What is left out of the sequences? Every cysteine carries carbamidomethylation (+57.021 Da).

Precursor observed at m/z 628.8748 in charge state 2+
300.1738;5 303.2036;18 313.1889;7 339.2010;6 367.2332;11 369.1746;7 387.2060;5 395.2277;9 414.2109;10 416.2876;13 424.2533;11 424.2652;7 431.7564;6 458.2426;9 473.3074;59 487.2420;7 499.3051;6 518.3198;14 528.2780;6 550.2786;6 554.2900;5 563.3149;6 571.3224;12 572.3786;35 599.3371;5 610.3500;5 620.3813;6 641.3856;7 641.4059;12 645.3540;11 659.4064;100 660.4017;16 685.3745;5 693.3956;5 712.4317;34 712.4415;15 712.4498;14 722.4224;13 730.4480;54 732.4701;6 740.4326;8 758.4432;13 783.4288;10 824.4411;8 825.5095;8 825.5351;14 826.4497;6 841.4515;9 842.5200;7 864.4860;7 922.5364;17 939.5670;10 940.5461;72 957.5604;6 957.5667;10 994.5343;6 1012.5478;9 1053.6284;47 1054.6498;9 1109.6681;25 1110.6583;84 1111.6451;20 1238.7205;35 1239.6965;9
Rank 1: not identified
Observed mass: 1255.735 Da

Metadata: Sample species: Chryseobacterium nematophagum. Sample conditions: material: culture supernatant (secreted proteins); time: overnight culture; extract: TCA precipitation. Digestion: trypsin. MS/MS acquired on timsTOF HT.